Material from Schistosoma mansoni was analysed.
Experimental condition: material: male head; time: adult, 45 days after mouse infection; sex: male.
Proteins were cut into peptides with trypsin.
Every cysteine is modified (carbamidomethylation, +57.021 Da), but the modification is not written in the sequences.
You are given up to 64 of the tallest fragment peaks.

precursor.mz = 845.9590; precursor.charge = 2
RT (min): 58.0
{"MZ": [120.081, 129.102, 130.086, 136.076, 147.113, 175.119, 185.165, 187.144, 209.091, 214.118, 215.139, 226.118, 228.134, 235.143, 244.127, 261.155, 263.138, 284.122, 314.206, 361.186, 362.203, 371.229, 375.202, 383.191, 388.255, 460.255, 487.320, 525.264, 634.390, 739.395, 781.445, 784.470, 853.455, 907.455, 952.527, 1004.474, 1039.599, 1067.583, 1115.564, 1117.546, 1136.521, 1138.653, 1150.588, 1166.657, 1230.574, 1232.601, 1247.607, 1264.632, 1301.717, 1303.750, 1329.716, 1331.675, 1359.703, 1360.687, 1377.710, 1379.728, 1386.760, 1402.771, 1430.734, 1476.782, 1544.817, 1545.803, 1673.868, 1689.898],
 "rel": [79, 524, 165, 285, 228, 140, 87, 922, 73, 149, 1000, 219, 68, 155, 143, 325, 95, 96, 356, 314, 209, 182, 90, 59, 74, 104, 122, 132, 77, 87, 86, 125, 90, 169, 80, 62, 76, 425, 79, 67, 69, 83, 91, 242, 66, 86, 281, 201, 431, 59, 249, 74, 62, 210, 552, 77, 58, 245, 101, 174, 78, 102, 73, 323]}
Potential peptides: {"TLVINSRPGEVYTNK": "firm"}
Modifications: none
Elemental formula: C74H123N21O24
Mass error: -0.9 ppm
Explained intensity: 69%
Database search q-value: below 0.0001
Protein: Putative hsp40, subfamily A, members 1,2,4 (G4V805)
Species: Schistosoma mansoni
Peak identities: [(129.10, "y1-18"), (130.09, "y1-17"), (136.08, "immonium Y"), (147.11, "y1"), (187.14, "a2"), (215.14, "b2"), (228.13, "internal-IN"), (235.14, "internal-VY-28"), (244.13, "y2-17"), (261.16, "y2"), (263.14, "internal-VY"), (284.12, "internal-PGE"), (314.21, "b3"), (362.20, "y3"), (383.19, "internal-PGEV"), (525.26, "y4"), (784.47, "b7"), (907.46, "y8"), (1067.58, "b10"), (1138.65, "a11"), (1150.59, "y10"), (1166.66, "b11"), (1247.61, "y11-17"), (1264.63, "y11"), (1301.72, "a12"), (1329.72, "b12"), (1359.70, "y12-18"), (1360.69, "y12-17"), (1377.71, "y12"), (1476.78, "y13"), (1544.82, "b14")]